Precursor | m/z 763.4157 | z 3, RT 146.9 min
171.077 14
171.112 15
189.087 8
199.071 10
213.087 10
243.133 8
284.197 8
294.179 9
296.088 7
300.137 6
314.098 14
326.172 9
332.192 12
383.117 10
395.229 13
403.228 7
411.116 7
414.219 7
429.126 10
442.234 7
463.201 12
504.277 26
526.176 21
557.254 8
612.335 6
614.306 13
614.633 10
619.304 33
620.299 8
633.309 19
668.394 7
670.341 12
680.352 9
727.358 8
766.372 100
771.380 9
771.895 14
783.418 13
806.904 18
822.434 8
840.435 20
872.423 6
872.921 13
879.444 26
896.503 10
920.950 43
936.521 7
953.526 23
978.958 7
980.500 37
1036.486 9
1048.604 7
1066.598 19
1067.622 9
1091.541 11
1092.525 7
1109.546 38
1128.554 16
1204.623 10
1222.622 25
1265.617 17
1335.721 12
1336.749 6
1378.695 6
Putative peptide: GLLDGGVDILLIETIFDTANAK
ID confidence: 99%
Modified residues: none
Chemical formula: C103H170N24O34
Theoretical neutral mass: 2287.2311 Da
Share of listed intensity explained: 50%
Bond coverage: 15 of 21
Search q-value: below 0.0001
From protein: Methionine synthase (Mtr, G3HWD4)
Organism: Cricetulus griseus
Observed mass: 2287.225 Da
Order not fixed by the main ion series: G1-L2, D4-V7, N20-K22
Peaks accounted for: b2 at 171.11 | internal IE at 243.13 | b3 at 284.20 | y3 at 332.19 | y4 at 403.23 | y5 at 504.28 | b7 at 612.34 | y6 at 619.30 | b8 at 727.36 | y7 at 766.37 | b9-H2O at 822.43 | b9 at 840.44 | y8 at 879.44 | b10 at 953.53 | y9 at 980.50 | b11-H2O at 1048.60 | b11 at 1066.60 | y10-H2O at 1091.54 | y10-NH3 at 1092.53 | y10 at 1109.55 | y11-H2O at 1204.62 | y11 at 1222.62 | y12 at 1335.72
Looks chimeric with: ESDDPMAYIHFTAEGEVTFK, charge 3, m/z 763.01; its peaks: y2 at 294.18 | y3 at 395.23 | y10 at 1128.55 | y11 at 1265.62 | y12 at 1378.70

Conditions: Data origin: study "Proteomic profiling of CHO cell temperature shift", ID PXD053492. The sample was prepared from Cricetulus griseus. Experimental condition: strain: CHO-K1 (monoclonal antibody producing); material: cells; medium: SFM-II; treatment: 37 °C (no shift). Cleaved with trypsin. MS2 spectra: HCD, acquired on Orbitrap Eclipse.